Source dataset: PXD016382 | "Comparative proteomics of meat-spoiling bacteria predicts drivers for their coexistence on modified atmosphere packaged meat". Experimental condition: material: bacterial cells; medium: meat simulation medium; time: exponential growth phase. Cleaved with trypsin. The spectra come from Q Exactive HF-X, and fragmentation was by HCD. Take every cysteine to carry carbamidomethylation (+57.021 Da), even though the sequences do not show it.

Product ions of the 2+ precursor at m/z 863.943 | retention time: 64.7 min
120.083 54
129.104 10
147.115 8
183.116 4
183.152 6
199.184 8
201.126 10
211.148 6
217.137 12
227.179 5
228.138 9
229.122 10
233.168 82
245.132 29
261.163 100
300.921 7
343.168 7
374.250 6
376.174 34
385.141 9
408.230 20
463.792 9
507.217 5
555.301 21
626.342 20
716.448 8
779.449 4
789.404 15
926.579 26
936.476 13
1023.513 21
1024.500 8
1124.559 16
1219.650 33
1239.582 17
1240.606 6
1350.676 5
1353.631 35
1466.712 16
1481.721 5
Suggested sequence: FLINDTSFYAFFNK (confident)
PTMs: none
Monoisotopic mass: 1725.8403 Da
Share of listed intensity explained: 67%
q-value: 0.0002
Protein match: Glycosyl transferase family 1 domain-containing protein (CNY62_04685, A0A1D2LXV5)
Protein positions: 108-121
Observed mass: 1725.871 Da
Order taken from the database: F1-L2
Fragment matches:
120.083 54 imm(F)
129.104 10 y1-H2O
147.115 8 y1
183.116 4 unassigned
183.152 6 unassigned
199.184 8 LI-CO internal
201.126 10 unassigned
211.148 6 unassigned
217.137 12 unassigned
227.179 5 LI internal
228.138 9 IN internal
229.122 10 unassigned
233.168 82 a2
245.132 29 unassigned
261.163 100 b2
300.921 7 unassigned
343.168 7 IND internal
374.250 6 b3
376.174 34 unassigned
385.141 9 unassigned
408.230 20 y3
463.792 9 unassigned
507.217 5 unassigned
555.301 21 y4
626.342 20 y5
716.448 8 unassigned
779.449 4 unassigned
789.404 15 y6
926.579 26 unassigned
936.476 13 y7
1023.513 21 y8
1024.500 8 unassigned
1124.559 16 y9
1219.650 33 unassigned
1239.582 17 y10
1240.606 6 unassigned
1350.676 5 unassigned
1353.631 35 y11
1466.712 16 b12
1481.721 5 unassigned